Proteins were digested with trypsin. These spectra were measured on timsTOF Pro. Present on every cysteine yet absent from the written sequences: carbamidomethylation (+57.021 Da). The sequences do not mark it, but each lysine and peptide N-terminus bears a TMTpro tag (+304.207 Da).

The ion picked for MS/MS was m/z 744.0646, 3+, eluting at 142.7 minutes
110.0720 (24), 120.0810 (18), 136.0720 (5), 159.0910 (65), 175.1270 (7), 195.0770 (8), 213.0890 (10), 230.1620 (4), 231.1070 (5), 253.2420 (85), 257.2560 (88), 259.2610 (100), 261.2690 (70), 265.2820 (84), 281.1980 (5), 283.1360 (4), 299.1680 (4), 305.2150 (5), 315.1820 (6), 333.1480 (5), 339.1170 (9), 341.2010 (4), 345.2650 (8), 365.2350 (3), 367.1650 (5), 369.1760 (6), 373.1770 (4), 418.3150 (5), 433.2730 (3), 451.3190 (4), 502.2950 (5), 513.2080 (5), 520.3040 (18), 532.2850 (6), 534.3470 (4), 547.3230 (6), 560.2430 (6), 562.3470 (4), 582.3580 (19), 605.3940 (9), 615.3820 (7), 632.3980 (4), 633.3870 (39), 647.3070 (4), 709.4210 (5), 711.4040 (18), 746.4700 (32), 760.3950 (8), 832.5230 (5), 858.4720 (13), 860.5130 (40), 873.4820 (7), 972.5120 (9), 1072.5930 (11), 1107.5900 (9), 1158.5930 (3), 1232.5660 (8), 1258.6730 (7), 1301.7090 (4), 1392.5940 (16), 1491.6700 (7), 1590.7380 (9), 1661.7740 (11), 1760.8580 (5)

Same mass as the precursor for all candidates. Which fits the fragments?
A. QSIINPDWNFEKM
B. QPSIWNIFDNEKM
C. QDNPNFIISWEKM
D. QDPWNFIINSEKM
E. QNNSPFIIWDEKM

It is A, QSIINPDWNFEKM. Matching the b and y ions to the spectrum gives 12 for A, 3 for B, 3 for C, 3 for D and 4 for E.

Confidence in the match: 99%
Fragment annotation: 120.0810 is Imm-F; 159.0910 is Imm-W; 305.2150 is whole tag; 433.2730 is b1; 502.2950 is b2-H2O; 513.2080 is int. NPDW; 520.3040 is b2; 582.3580 is y2; 605.3940 is a3; 615.3820 is b3-H2O; 633.3870 is b3; 709.4210 is int. FEK; 711.4040 is y3; 746.4700 is b4; 832.5230 is a5; 858.4720 is y4; 860.5130 is b5; 972.5120 is y5; 1072.5930 is b7; 1158.5930 is y6; 1258.6730 is b8